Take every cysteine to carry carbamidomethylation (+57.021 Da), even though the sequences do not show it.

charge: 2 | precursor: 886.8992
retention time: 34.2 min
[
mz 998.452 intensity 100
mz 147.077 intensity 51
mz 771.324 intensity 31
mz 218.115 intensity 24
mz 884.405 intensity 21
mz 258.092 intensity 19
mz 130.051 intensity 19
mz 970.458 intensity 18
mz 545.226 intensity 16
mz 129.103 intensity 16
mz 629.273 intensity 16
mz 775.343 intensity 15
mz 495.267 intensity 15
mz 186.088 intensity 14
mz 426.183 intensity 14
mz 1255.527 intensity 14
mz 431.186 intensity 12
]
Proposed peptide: NCRNPELNPCSVNAQ
Certainty: confident, 99%
Share of listed intensity explained: 89%; From protein: Thrombospondin-4 (THBS4, F7E0P3); Location: 423-437; Species: Equus caballus; Observed mass: 1771.784 Da; Peptide ends: one end was not made by the enzyme; Order taken from the database: N1-R3, P5-E6, P9-C10, S11-N13
Fragment matches: 998.452 b8, 147.077 y1, 771.324 b6, 218.115 y2, 884.405 b7, 258.092 internal PC, 130.051 y1-NH3, 970.458 a8, 545.226 b4, 629.273 internal PCSVNA, 775.343 y7, 186.088 internal NA, 1255.527 b10, 431.186 b3

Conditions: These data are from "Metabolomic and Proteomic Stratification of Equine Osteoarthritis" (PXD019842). The sample analysed here came from Equus caballus. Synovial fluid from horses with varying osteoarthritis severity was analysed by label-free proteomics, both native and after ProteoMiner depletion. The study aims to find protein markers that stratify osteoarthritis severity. Proteolysis: trypsin. The instrument was Q Exactive.